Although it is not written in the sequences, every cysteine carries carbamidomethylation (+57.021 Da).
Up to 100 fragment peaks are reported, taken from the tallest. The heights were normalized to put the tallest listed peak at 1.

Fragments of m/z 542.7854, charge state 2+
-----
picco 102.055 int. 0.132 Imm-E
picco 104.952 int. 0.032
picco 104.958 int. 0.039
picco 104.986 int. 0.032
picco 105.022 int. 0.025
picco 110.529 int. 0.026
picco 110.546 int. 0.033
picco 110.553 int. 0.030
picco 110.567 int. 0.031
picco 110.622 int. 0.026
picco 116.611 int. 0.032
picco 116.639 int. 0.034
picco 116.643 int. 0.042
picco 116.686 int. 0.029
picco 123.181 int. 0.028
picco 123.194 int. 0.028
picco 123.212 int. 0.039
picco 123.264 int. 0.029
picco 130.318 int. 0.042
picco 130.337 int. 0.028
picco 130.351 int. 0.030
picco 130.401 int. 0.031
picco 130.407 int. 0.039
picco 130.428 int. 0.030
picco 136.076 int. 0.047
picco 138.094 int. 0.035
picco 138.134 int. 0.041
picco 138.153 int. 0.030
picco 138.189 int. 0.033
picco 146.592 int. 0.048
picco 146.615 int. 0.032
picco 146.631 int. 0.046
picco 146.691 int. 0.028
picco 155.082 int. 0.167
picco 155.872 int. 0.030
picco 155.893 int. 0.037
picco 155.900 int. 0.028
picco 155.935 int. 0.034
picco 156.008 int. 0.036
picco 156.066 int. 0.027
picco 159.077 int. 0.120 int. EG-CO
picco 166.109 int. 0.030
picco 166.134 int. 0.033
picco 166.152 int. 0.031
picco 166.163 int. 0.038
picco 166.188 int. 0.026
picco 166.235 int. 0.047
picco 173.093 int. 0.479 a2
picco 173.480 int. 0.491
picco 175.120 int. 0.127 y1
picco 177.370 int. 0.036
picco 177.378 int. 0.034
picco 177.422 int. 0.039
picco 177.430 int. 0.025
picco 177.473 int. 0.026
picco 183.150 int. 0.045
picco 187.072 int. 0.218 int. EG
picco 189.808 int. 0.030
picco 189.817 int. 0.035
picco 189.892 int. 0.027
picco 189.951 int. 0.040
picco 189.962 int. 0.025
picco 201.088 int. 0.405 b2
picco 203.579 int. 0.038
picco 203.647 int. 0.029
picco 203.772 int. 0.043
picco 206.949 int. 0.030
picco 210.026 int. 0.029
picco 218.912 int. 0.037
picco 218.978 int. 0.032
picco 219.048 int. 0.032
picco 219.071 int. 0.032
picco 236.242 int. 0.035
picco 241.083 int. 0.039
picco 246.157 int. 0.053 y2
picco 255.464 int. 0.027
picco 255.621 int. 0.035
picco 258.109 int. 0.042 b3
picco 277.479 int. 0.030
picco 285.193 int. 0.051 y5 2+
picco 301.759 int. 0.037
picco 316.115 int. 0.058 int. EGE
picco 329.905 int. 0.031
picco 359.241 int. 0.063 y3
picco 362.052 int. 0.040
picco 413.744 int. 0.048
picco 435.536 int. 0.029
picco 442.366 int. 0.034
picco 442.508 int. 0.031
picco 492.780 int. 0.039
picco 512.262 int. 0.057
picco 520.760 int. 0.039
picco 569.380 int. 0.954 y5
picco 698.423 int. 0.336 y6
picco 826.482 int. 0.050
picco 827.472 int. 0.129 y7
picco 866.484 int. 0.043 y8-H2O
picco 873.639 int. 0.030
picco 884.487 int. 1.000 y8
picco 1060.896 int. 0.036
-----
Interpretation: AEGEEPLLAR - 0.99
Modified residues: none
Formula: C46H77N13O17
Monoisotopic mass: 1083.5560 Da
Precursor mass error: +0.2 ppm
Bonds covered: 7 of 9
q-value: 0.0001
Protein's organism: Nitratidesulfovibrio vulgaris
Neutral mass: 1083.556 Da

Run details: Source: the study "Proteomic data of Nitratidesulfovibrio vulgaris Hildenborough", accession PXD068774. The analysed material came from Nitratidesulfovibrio vulgaris str. Hildenborough. The sample: strain: Hildenborough DSM 644; material: whole cell pellet; treatment: no sulfamethoxazole; dose: 0 µM; medium: hydrogen, acetate, sulfate; time: day 31, late stationary phase; extract: tryptic digest of crude extract. The protein sample was treated with trypsin for digestion. Fragmentation: HCD; instrument: Orbitrap Fusion.